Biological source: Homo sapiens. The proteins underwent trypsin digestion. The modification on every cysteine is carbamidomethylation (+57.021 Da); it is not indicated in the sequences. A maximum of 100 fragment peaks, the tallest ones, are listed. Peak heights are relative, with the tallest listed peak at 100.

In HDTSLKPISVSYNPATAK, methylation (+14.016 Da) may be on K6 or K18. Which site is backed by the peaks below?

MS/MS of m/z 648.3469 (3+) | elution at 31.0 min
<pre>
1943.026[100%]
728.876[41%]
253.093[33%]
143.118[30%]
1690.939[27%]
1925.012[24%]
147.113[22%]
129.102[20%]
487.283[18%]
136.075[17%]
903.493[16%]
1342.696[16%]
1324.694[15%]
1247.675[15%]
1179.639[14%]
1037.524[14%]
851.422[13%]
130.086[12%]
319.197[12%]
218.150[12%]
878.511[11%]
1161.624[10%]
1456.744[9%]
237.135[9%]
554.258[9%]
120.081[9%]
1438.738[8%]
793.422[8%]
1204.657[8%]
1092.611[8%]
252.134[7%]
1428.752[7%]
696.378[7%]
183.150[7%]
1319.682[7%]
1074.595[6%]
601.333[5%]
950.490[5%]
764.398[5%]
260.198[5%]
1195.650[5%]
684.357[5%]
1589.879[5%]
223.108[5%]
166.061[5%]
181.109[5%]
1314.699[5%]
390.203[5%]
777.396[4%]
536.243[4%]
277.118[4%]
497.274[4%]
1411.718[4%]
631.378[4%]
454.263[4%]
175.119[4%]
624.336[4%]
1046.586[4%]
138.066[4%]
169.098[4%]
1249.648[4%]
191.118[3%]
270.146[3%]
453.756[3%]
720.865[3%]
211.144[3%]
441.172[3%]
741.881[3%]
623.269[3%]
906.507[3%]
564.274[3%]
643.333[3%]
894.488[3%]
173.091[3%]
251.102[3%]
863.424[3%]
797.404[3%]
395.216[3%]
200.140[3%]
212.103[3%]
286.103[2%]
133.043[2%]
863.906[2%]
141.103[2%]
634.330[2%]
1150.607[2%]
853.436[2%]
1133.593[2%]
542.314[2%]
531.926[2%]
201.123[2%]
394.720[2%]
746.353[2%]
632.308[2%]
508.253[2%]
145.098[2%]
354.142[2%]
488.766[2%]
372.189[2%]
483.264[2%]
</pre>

For y1 at 147.113, y5 at 487.283 and b13^2 at 728.876, K6 gives a match and placement on K18 gives none. Modified at K6: HDTSLK(+14.02)PISVSYNPATAK.

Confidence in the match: 90%
Fragment assignments: 129.102 -> y1-H2O, 130.086 -> y1-NH3, 136.075 -> immonium Y, 141.103 -> int PA-CO, 145.098 -> int AT-CO, 147.113 -> y1, 169.098 -> int PA, 173.091 -> int AT, 183.150 -> int PI-CO, 200.140 -> y2-H2O, 201.123 -> y2-NH3, 211.144 -> int PI, 212.103 -> int NP, 218.150 -> y2, 223.108 -> int SY-CO, 251.102 -> int SY, 252.134 -> int PAT-H2O, 253.093 -> b2, 270.146 -> int PAT, 319.197 -> y3, 354.142 -> b3, 441.172 -> b4, 453.756 -> b8^2, 487.283 -> y5, 488.766 -> b9-NH3^2, 497.274 -> b9^2, 536.243 -> b5-H2O, 554.258 -> b5, 601.333 -> y6, 624.336 -> y12^2, 696.378 -> b6, 728.876 -> b13^2, 764.398 -> y7, 777.396 -> b14^2, 793.422 -> b7, 851.422 -> y8, 878.511 -> a8, 894.488 -> y17-H2O^2, 903.493 -> y17^2, 906.507 -> b8, 950.490 -> y9, 1037.524 -> y10, 1074.595 -> b10-H2O, 1092.611 -> b10, 1133.593 -> y11-NH3, 1150.607 -> y11, 1161.624 -> b11-H2O, 1179.639 -> b11, 1247.675 -> y12, 1314.699 -> a12, 1324.694 -> b12-H2O, 1342.696 -> b12, 1428.752 -> a13, 1438.738 -> b13-H2O, 1456.744 -> b13, 1589.879 -> y15, 1690.939 -> y16, 1943.026 -> p